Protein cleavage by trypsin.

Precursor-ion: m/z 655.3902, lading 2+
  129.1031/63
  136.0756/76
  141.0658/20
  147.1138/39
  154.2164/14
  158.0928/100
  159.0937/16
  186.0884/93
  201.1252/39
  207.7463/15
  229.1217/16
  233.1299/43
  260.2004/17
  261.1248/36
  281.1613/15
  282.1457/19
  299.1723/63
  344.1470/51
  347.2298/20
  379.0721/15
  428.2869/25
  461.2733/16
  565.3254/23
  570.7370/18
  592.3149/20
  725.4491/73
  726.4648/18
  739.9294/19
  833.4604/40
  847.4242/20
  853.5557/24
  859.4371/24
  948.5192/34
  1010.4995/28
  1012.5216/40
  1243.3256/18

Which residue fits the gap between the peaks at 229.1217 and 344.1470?
The separation is 115.0253, consistent with aspartate (D) at residue mass 115.0269.

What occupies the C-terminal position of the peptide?
K = lysine.

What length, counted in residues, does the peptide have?
Residues: 12.

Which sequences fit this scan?
DLDLKPSLPAIK
Confidence: 0.99
Lower-ranked matches: none

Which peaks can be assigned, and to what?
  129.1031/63 [y(1)-18]
  136.0756/76 [?]
  141.0658/20 [?]
  147.1138/39 [y(1)]
  154.2164/14 [?]
  158.0928/100 [?]
  159.0937/16 [?]
  186.0884/93 [?]
  201.1252/39 [a(2)]
  207.7463/15 [?]
  229.1217/16 [b(2)]
  233.1299/43 [?]
  260.2004/17 [y(2)]
  261.1248/36 [?]
  281.1613/15 [?]
  282.1457/19 [?]
  299.1723/63 [?]
  344.1470/51 [b(3)]
  347.2298/20 [?]
  379.0721/15 [?]
  428.2869/25 [y(4)]
  461.2733/16 [?]
  565.3254/23 [?]
  570.7370/18 [?]
  592.3149/20 [?]
  725.4491/73 [y(7)]
  726.4648/18 [?]
  739.9294/19 [?]
  833.4604/40 [?]
  847.4242/20 [?]
  853.5557/24 [y(8)]
  859.4371/24 [?]
  948.5192/34 [?]
  1010.4995/28 [?]
  1012.5216/40 [?]
  1243.3256/18 [?]

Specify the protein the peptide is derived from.
MIOREX complex component 12 (MRX12, P47084), residues 103 to 114.